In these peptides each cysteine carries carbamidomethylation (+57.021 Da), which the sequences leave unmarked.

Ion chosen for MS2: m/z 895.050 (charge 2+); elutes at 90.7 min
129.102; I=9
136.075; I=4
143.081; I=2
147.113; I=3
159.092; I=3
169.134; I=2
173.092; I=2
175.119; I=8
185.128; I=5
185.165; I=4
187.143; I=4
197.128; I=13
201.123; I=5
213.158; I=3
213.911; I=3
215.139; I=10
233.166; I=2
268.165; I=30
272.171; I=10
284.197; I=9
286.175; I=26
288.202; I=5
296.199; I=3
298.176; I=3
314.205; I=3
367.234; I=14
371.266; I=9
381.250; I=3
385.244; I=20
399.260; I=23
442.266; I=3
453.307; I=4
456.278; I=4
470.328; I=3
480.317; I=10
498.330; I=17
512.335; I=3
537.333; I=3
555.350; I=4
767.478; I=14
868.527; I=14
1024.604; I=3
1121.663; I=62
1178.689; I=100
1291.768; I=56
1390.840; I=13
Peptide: LTALVIGPGVTPTVVVPR
Conf.: fair, 75%
Alternative assignments: LTALVLGPGVTPTVVVPR (speculative, 25%)
The I/L forms fit the peaks equally well.
Precursor neutral mass: 1788.085 Da
Annotation, assuming the first: 173.092 -> TA internal, 175.119 -> y1, 185.128 -> AL internal, 185.165 -> LV-CO internal, 187.143 -> a2, 197.128 -> b2-H2O, 201.123 -> VT internal, 213.158 -> LV internal, 215.139 -> b2, 268.165 -> b3-H2O, 272.171 -> y2, 284.197 -> ALV internal, 286.175 -> b3, 296.199 -> VVP internal, 298.176 -> VTP internal, 367.234 -> VIGP internal, 371.266 -> a4, 381.250 -> b4-H2O, 385.244 -> TALV internal, 399.260 -> b4, 480.317 -> b5-H2O, 498.330 -> b5, 767.478 -> y7, 868.527 -> y8, 1024.604 -> y10, 1121.663 -> y11, 1178.689 -> y12, 1291.768 -> y13, 1390.840 -> y14

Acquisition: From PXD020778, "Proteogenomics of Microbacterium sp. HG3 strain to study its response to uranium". The sample was obtained from Microbacterium sp. Sample details: strain: HG3. The protein sample was treated with trypsin for digestion. MS instrument: Q Exactive HF.